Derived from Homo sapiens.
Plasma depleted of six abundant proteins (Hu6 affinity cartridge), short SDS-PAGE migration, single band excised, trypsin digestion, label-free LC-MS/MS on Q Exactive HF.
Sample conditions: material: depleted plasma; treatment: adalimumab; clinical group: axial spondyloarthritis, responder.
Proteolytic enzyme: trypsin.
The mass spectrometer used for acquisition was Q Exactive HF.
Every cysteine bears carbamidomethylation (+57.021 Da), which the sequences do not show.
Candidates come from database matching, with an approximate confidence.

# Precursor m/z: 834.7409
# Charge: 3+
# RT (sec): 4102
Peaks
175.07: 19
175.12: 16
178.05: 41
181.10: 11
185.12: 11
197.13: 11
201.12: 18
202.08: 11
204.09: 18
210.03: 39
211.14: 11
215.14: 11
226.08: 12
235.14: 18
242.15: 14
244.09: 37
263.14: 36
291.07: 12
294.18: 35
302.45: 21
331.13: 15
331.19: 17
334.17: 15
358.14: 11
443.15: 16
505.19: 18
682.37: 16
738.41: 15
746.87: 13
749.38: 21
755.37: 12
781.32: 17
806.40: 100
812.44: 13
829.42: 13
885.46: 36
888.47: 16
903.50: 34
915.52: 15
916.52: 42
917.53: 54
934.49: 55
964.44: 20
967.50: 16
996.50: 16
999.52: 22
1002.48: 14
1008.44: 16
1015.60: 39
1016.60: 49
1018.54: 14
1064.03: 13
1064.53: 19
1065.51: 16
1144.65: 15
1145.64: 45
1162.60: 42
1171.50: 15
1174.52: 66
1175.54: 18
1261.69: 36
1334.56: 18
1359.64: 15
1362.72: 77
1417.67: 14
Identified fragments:
y2+: 294.18
y6+: 749.38
y7+: 806.40
y8+: 934.49
y10+: 1162.60
y11+: 1261.69
y12+: 1362.72
y13++: 738.41
y15++: 885.46
y17++: 999.52
y18++: 1064.03
b2+: 175.07
b5+: 505.19
b3-H2O+: 244.09
b4-H2O+: 358.14
internal-SNE: 331.13
y18++ iso1: 1064.53
Candidate sequences: {"SSSNEEVM[+15.9949]FLTVQ[+0.9840]VKGPTQEFK": "secure, 98%"}
Mods: oxidation on M8 and deamidation on Q13; Theoretical neutral mass: 2501.1996 Da; Mass error: +0.5 ppm; Share of listed intensity explained: 36%; Bonds covered: 12 of 21; Taxon: Homo sapiens; Observed mass: 2501.201 Da